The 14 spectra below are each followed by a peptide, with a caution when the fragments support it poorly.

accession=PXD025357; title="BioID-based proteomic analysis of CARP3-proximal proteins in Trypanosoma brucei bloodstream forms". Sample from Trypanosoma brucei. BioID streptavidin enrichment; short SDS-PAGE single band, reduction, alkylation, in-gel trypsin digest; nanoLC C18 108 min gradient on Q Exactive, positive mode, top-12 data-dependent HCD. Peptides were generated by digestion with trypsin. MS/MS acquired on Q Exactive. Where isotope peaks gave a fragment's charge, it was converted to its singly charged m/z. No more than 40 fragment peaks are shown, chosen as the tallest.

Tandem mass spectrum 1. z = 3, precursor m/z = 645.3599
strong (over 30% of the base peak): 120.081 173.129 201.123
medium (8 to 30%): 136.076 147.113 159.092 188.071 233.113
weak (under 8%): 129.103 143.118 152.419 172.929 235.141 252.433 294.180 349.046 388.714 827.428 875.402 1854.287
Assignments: 120.081 is immonium F | 129.103 is y1-H2O | 147.113 is y1 | 173.129 is a2 | 201.123 is b2 | 294.180 is y2 | 827.428 is y7
Top candidate: VTPPSIALGTGLESGFLFK, probability 0.60

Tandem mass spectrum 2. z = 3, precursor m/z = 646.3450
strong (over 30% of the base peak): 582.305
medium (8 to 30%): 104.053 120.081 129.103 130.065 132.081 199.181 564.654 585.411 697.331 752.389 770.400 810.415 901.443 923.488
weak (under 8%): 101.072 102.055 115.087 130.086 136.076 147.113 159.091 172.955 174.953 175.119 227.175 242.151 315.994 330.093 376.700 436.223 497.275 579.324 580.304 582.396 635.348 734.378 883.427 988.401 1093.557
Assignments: 101.072 is immonium Q | 104.053 is immonium M | 120.081 is immonium F | 136.076 is immonium Y | 175.119 is y1 | 199.181 is int. LL-CO | 227.175 is int. LL | 497.275 is int. PQTVA | 580.304 is b6-H2O | 582.305 is y4 | 697.331 is y5 | 752.389 is b8-H2O | 770.400 is b8 | 810.415 is y6 | 883.427 is b9-H2O | 901.443 is b9 | 923.488 is y7
Top candidate: TPQTVATAMLLLDPFYR, probability 0.90

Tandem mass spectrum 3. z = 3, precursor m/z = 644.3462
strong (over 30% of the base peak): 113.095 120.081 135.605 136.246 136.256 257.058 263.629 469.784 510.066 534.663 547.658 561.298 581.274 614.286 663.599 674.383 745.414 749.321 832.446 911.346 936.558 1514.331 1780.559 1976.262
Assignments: 561.298 is y5 | 674.383 is y6 | 745.414 is y7 | 832.446 is y8
Top candidate: EAAM(ox)IALAALQSALGESLR, probability 0.60

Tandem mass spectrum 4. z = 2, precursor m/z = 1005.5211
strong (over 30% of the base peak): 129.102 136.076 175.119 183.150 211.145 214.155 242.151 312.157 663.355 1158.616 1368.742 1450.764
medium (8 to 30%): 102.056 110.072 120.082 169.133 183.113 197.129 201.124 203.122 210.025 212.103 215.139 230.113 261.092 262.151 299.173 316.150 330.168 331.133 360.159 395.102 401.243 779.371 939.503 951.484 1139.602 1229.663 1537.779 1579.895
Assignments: 102.056 is immonium E | 120.082 is immonium F | 175.119 is y1 | 203.122 is a2 | 312.157 is int. PDV | 330.168 is int. ELS | 360.159 is b3 | 939.503 is y8 | 1139.602 is y10 | 1450.764 is y13 | 1537.779 is y14
Top candidate: VMELSPDVSISGVFQFVR, probability 0.90

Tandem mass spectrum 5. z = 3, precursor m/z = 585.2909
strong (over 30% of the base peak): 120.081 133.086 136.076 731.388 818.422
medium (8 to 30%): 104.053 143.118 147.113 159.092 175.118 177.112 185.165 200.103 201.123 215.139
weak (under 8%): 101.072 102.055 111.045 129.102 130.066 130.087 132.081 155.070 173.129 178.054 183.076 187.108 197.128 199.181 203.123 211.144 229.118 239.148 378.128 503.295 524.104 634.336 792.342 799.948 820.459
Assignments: 101.072 is immonium Q | 104.053 is immonium M | 120.081 is immonium F | 173.129 is int. TV-CO | 175.118 is y1 | 183.076 is b2-NH3 | 187.108 is int. VS | 200.103 is b2 | 201.123 is int. TV | 229.118 is int. DL | 378.128 is int. FDD | 503.295 is y4 | 634.336 is y5 | 731.388 is y6 | 818.422 is y7
Top candidate: AQFDDLFVSPMQTVR, probability 0.90

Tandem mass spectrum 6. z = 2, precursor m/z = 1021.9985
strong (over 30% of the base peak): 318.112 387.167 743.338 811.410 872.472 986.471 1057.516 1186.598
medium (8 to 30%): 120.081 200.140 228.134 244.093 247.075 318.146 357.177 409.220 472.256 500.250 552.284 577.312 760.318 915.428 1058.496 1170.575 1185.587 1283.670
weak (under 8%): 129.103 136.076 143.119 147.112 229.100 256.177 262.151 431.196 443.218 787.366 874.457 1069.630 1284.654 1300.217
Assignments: 120.081 is immonium F | 136.076 is immonium Y | 247.075 is b2 | 262.151 is y2 | 318.112 is b3 | 409.220 is y3 | 431.196 is b4 | 760.318 is b7 | 787.366 is y6 | 915.428 is y7 | 986.471 is b9 | 1057.516 is b10 | 1170.575 is y10 | 1283.670 is y11
Top candidate: DMAIAEELLAAQQSYFSR, probability 0.99

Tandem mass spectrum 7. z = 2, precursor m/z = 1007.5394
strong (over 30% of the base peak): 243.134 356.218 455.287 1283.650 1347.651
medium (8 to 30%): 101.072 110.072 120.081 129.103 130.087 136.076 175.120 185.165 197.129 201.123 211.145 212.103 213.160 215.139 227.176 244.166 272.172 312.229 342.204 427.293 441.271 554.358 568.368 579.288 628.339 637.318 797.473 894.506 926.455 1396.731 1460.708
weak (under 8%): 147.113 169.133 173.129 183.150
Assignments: 101.072 is immonium Q | 129.103 is y1-H2O | 130.087 is y1-NH3 | 147.113 is y1 | 183.150 is int. LP-CO | 185.165 is int. LV-CO | 211.145 is int. LP | 213.160 is int. LV | 215.139 is a2 | 243.134 is b2 | 312.229 is int. LVV | 342.204 is int. ELV | 356.218 is b3 | 427.293 is a4 | 441.271 is int. ELVV | 455.287 is b4 | 554.358 is b5 | 637.318 is y5 | 1283.650 is y12-CH4SO | 1347.651 is y12 | 1396.731 is y13-CH4SO
Top candidate: LELVVLPDAADQLM(ox)LTEK, probability 0.90

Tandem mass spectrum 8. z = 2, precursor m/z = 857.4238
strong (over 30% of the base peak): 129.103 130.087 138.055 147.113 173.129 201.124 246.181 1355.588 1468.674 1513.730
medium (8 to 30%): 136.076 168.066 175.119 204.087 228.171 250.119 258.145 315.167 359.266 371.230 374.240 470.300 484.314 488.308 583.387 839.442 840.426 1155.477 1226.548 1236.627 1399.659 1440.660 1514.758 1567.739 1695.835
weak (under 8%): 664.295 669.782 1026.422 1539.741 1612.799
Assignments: 129.103 is y1-H2O | 130.087 is y1-NH3 | 136.076 is immonium Y | 147.113 is y1 | 173.129 is a2 | 201.124 is b2 | 228.171 is y2-H2O | 246.181 is y2 | 315.167 is b3 | 359.266 is y3 | 470.300 is y4-H2O | 488.308 is y4 | 669.782 is b11-NH3²⁺ | 1226.548 is b10 | 1236.627 is y10 | 1355.588 is b11 | 1468.674 is b12 | 1513.730 is y12 | 1539.741 is a13 | 1567.739 is b13 | 1612.799 is y13
Top candidate: TVNYGQERYDEIVK, probability 0.99

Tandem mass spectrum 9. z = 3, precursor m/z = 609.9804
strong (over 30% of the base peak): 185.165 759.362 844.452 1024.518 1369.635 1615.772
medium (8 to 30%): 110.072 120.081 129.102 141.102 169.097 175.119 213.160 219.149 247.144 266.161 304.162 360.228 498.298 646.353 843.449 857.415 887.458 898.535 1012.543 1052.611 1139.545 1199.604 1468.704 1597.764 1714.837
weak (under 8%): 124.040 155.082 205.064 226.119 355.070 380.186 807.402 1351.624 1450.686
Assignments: 110.072 is immonium H | 120.081 is immonium F | 175.119 is y1 | 185.165 is a2 | 213.160 is b2 | 219.149 is int. VF-CO | 247.144 is int. VF | 266.161 is int. HK | 304.162 is y2 | 360.228 is b3 | 380.186 is y7²⁺ | 759.362 is y7 | 887.458 is y8 | 1024.518 is y9 | 1139.545 is y10 | 1351.624 is y12-H2O | 1369.635 is y12 | 1450.686 is y13-H2O | 1468.704 is y13 | 1597.764 is y14-H2O | 1615.772 is y14 | 1714.837 is y15
Top candidate: LVFVTEDHKPTAGEER, probability 0.99

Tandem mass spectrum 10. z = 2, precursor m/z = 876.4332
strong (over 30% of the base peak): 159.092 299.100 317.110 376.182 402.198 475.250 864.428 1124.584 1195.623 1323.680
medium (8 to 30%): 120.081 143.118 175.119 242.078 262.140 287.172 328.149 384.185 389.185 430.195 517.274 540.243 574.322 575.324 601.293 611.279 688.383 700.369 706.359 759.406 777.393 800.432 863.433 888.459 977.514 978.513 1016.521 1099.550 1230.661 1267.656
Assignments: 120.081 is immonium F | 242.078 is b3-H2O | 262.140 is y2 | 299.100 is b4-H2O | 317.110 is b4 | 376.182 is y3 | 389.185 is int. SAMV | 402.198 is a5 | 430.195 is b5 | 475.250 is y4 | 540.243 is b7-H2O | 574.322 is y5 | 611.279 is b8-H2O | 863.433 is y8
Top candidate: DGSGIGAAFISAMVVNDK, probability 0.90

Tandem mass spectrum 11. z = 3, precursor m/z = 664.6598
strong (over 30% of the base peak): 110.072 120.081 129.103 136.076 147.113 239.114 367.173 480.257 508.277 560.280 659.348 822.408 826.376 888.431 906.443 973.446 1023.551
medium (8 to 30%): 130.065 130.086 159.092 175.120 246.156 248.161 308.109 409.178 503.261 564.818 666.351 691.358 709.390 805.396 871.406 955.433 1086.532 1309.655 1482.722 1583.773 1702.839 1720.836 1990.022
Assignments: 110.072 is immonium H | 120.081 is immonium F | 129.103 is y1-H2O | 130.086 is y1-NH3 | 136.076 is immonium Y | 147.113 is y1 | 239.114 is b2 | 248.161 is y2 | 308.109 is int. FC(cam) | 367.173 is b3 | 480.257 is b4 | 508.277 is y4 | 560.280 is b5-NH3 | 666.351 is y6 | 691.358 is b6 | 805.396 is b7 | 826.376 is y7 | 888.431 is b8-H2O | 906.443 is b8 | 955.433 is y8-H2O | 973.446 is y8 | 1086.532 is y9
Top candidate: THQLPNNTIFC(cam)GTPYTK, probability 0.99

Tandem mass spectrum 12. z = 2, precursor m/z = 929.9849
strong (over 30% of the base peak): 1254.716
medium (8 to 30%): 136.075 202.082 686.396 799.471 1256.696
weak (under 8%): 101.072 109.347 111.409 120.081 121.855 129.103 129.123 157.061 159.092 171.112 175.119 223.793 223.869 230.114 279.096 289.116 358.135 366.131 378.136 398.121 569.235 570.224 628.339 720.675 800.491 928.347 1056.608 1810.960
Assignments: 101.072 is immonium Q | 175.119 is y1 | 202.082 is b2 | 230.114 is int. TQ | 289.116 is b3 | 358.135 is b4-H2O | 686.396 is y6 | 799.471 is y7 | 1056.608 is y10 | 1254.716 is y12
Top candidate: SNSSTQPTGSIIANLVNR, probability 0.90

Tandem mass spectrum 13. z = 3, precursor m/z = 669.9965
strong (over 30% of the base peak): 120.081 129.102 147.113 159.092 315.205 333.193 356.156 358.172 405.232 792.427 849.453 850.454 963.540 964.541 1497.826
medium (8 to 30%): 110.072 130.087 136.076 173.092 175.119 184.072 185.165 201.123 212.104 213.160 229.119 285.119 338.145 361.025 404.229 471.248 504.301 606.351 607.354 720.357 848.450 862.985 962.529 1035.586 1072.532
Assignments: 110.072 is immonium H | 120.081 is immonium F | 129.102 is y1-H2O | 130.087 is y1-NH3 | 147.113 is y1 | 159.092 is immonium W | 201.123 is y2-NH3 | 315.205 is y3 | 358.172 is b3 | 1072.532 is y10
Top candidate: (pyro)-QFVVEVNHPGWC(cam)GTVPAK, probability 0.60

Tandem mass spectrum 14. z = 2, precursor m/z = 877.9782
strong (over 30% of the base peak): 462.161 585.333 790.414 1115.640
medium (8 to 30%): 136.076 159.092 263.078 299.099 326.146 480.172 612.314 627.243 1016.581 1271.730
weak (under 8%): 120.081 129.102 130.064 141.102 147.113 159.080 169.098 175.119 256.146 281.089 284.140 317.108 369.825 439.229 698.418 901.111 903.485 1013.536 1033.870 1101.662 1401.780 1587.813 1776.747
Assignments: 120.081 is immonium F | 141.102 is a2 | 159.092 is immonium W | 169.098 is b2 | 175.119 is y1 | 790.414 is y6 | 903.485 is y7 | 1016.581 is y8 | 1115.640 is y9 | 1271.730 is y11
Top candidate: APWEGVVLIPFIEER, probability 0.99